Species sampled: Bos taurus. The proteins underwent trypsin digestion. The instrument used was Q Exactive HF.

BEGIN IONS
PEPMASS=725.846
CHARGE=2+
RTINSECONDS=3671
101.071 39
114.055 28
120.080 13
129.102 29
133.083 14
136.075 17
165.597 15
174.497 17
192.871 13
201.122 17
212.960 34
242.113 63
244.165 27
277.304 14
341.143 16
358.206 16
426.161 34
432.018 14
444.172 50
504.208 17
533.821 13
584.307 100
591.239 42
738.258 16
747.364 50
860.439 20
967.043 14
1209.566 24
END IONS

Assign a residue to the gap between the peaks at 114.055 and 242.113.
Gap 128.058: glutamine (Q), residue mass 128.059.

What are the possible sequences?
[+42.0106]-AQSDFLYPENPK [0.99]

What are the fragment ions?
584.307 y5; 242.113 b2; 747.364 y6; 444.172 b4; 591.239 b5; 101.071 Q immonium; 426.161 b4-18; 129.102 y1-18; 114.055 b1; 244.165 y2; 1209.566 y10; 860.439 y7; 136.075 Y immonium; 504.208 internal YPEN; 341.143 internal PEN; 358.206 y3; 120.080 F immonium

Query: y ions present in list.
y2, y3, y5, y6, y7 and y10.